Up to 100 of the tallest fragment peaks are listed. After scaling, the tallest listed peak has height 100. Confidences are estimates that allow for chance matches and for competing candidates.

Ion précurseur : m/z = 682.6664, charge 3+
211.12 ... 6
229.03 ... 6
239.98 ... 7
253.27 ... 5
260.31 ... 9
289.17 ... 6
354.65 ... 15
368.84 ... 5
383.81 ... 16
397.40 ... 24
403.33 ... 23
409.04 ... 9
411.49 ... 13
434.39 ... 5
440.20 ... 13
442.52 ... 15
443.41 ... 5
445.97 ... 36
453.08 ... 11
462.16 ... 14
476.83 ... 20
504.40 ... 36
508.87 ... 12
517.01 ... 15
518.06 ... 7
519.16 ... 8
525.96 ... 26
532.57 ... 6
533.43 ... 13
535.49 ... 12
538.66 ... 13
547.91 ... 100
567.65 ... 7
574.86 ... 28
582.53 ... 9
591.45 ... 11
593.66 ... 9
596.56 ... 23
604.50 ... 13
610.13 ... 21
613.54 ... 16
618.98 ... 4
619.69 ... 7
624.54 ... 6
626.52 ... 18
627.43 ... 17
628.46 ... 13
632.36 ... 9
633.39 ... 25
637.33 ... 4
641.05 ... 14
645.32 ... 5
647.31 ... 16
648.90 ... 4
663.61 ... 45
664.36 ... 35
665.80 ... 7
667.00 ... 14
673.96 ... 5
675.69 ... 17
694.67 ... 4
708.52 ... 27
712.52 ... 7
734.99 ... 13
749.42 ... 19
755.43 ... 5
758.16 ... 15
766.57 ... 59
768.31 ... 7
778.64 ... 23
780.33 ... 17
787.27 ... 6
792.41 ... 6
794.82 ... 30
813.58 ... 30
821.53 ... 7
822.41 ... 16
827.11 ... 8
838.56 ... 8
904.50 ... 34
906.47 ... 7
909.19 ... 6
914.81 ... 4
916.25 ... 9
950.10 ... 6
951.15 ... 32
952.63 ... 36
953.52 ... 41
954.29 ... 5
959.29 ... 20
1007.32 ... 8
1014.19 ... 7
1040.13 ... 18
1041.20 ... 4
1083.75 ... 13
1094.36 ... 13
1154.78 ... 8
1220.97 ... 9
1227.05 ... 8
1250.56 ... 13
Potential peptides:
1. AVERHDIWSWSFENAAK [0.99]
Modified residues: none; Elemental formula: C93H132N26O27; Monoisotopic mass: 2044.9755 Da; Matched intensity: 30%; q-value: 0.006; Observed mass: 2044.977 Da
Fragment annotation:
547.91: b9 2+
766.57: y7
504.40: b8 2+
952.63: y8
813.58: b13-H2O 2+
708.52: b6
403.33: y4
476.83: y8 2+
675.69: b11-H2O 2+
383.81: y7 2+
613.54: y10 2+
822.41: b13 2+
758.16: b12 2+
641.05: b10 2+
411.49: b7 2+
821.53: b7
532.57: y5

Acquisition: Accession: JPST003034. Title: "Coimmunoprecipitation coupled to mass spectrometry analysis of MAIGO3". Species: Arabidopsis thaliana. Peptides were generated by digestion with trypsin. Recorded with CID fragmentation (instrument: LTQ Orbitrap). Fragment tolerance: 0.5 m/z.